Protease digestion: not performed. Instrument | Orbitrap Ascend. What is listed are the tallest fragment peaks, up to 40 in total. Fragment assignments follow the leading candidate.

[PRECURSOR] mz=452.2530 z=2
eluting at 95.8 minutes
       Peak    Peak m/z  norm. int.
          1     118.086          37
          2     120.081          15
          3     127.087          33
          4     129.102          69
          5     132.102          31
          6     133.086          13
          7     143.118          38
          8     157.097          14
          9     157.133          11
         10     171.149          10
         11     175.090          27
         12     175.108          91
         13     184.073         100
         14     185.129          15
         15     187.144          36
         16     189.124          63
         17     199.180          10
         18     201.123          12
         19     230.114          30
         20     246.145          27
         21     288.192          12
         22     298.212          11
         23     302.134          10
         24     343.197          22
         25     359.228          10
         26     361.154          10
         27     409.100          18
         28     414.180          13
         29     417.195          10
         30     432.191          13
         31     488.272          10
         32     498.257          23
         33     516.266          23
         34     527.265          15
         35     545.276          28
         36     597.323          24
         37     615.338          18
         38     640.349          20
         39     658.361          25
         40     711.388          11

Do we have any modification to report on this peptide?
None to report.

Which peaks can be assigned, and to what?
118.086 y1 +V, 175.108 y2 +G, 246.145 y3 +A, 359.228 y4 +L, 432.191 b4, 545.276 b5 +L, 658.361 b6 +L, 157.097 y2-H2O, 414.180 b4-H2O, 527.265 b5-H2O, 640.349 b6-H2O, 711.388 b7-H2O, 175.090 a2, 298.212 internal LLA, 343.197 internal TQL, 361.154 internal MTQ

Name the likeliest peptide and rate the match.
AMTQLLAGV (prob. 98%)